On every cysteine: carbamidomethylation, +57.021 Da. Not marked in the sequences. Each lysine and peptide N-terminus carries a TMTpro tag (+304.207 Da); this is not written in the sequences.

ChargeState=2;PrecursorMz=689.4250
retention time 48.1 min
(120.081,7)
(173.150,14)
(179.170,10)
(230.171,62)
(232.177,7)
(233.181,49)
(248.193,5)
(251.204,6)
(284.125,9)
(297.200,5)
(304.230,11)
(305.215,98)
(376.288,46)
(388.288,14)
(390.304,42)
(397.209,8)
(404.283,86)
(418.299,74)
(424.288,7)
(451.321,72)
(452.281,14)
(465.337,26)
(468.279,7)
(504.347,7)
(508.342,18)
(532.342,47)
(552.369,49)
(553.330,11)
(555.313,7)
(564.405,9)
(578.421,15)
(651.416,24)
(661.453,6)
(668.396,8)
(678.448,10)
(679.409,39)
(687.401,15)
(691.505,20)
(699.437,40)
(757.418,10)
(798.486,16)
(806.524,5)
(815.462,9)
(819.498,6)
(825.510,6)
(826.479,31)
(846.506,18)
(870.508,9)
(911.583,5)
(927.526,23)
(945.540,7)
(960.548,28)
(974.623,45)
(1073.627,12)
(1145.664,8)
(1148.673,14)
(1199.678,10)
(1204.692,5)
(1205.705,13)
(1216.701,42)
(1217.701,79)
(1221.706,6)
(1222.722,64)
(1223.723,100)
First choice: FTFGLGK 0.75
Precursor neutral mass: 1376.835 Da
Peak assignments:
- tag ion, 305.215
- y1, 451.321
- b6, 927.526
- y2, 508.342
- b1, 452.281
- b2, 553.330
- b4, 757.418
- y4, 678.448
- b5, 870.508
- Imm-F, 120.081
- a1, 424.288
- y5, 825.510

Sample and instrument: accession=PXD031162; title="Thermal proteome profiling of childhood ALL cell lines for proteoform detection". Organism of origin: Homo sapiens. Proteins were cut into peptides with trypsin. Note that the data were acquired on Q Exactive HF with HCD fragmentation.